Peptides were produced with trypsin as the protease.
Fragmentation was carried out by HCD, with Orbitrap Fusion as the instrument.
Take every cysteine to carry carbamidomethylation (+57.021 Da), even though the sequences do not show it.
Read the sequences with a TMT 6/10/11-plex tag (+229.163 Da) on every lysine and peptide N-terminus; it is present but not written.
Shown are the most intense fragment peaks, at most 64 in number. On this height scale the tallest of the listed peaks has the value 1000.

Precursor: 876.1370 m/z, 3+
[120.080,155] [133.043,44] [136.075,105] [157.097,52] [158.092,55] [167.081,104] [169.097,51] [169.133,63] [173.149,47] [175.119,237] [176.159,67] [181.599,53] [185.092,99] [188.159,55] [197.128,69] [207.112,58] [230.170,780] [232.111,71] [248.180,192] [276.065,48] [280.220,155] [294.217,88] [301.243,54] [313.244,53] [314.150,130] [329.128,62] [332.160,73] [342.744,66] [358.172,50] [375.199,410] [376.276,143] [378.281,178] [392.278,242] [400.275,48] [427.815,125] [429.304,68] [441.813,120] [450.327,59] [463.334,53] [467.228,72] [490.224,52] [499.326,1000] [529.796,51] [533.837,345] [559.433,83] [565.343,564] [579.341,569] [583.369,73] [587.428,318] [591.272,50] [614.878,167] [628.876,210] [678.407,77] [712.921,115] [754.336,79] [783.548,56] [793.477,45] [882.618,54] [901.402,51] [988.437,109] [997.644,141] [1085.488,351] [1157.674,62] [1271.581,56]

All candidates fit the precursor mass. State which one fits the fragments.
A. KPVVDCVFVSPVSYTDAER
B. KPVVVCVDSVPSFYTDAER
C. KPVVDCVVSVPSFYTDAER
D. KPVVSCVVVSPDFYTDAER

The answer is C. Ion matches (b and y): 17 for A, 17 for B, 22 for C and 15 for D.

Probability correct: 0.99
Fragment matches:
120.080: immonium F
133.043: immonium C(cam)
136.075: immonium Y
157.097: internal-PS-CO
158.092: y1-NH3
167.081: internal-PS-H2O
169.133: internal-PV-CO
175.119: y1
185.092: internal-PS
197.128: internal-PV
230.170: whole tag
276.065: internal-DC
294.217: b1 2+
314.150: internal-PSF-H2O
332.160: internal-PSF
342.744: b2 2+
358.172: y3-NH3
375.199: y3
392.278: b3 2+
441.813: b4 2+
490.224: y4
499.326: b5 2+
559.433: a1
579.341: b6 2+
587.428: b1
591.272: y5
628.876: b7 2+
678.407: b8 2+
712.921: b9-H2O 2+
754.336: y6
783.548: b3
882.618: b4
901.402: y7
988.437: y8
997.644: b5
1085.488: y9
1157.674: b6
1271.581: y11